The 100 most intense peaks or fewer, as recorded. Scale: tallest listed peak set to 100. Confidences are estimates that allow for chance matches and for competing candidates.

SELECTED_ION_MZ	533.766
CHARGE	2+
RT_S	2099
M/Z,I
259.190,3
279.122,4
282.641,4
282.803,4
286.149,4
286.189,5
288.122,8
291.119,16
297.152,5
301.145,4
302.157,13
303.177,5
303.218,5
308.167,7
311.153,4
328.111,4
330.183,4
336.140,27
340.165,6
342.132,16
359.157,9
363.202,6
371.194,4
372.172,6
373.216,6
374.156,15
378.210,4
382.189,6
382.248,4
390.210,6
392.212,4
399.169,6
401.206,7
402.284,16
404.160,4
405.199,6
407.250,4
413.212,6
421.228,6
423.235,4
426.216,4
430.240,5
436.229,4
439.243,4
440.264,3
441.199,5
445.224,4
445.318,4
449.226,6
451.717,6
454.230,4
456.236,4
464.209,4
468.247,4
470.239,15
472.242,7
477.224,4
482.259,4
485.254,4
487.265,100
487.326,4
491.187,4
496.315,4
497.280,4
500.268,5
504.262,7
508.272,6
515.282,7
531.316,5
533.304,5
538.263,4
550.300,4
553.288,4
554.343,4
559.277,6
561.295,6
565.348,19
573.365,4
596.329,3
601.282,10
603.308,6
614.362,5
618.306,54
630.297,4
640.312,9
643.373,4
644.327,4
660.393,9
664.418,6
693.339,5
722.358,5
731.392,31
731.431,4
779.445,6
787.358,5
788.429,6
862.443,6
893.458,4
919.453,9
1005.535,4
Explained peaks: 303.177 -> y2 +QR; 390.210 -> y3 +S; 487.265 -> y4 +P; 618.306 -> y5 +M; 731.392 -> y6 +L; 862.443 -> y7 +M; 919.453 -> y8 +G; 336.140 -> b3 +FGM; 449.226 -> b4 +L; 286.149 -> y2-NH3; 470.239 -> y4-NH3; 601.282 -> y5-NH3; 301.145 -> y5-NH3²⁺; 451.717 -> y8-NH3²⁺; 421.228 -> a4; 302.157 -> internal-GML
Sequence: FGMLMPSQR (confidence 99%)
Intensity explained: 39%; Cleavages seen: 7 of 8; Measured neutral mass: 1065.517 Da; Order not shown by the fragments: Q8-R9

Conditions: The specimen is from Hordeum vulgare. Recorded for this sample: strain: Morex. Digestion was done with trypsin. For these measurements the instrument was maXis.